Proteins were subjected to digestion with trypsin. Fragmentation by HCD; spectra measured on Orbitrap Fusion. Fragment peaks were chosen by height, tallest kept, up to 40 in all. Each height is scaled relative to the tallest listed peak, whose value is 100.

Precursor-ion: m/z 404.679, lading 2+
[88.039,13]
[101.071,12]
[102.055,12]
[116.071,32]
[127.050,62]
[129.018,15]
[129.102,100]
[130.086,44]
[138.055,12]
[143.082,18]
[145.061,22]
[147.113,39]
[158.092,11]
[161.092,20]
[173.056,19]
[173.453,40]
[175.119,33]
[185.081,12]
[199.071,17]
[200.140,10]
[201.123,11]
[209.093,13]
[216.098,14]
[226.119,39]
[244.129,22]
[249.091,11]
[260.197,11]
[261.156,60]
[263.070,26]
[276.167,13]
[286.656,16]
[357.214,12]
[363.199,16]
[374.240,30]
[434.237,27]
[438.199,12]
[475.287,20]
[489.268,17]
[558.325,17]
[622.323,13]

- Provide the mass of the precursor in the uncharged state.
  (m/z − 1.00728) × 2 = 807.343 Da.

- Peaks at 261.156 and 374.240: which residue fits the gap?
  The distance between the peaks is 113.084, which fits the residue mass of leucine or isoleucine (L/I), 113.084.

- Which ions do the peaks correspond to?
  88.039 [immonium D], 129.102 [y1-H2O+], 130.086 [y1-NH3+], 145.061 [a2+], 147.113 [y1+], 173.056 [b2+], 244.129 [y2-NH3+], 261.156 [y2+], 357.214 [y3-NH3+], 374.240 [y3+], 489.268 [y4+]

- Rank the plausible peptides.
  GDM(ox)DINK (0.99)

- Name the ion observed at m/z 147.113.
  m/z 147.113 corresponds to y1+, i.e. the last residue (K), charge 1+.

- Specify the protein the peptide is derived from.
  Beta-eliminating lyase (tnaA, D5RF17), residues 219 to 225.

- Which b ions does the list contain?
  b2.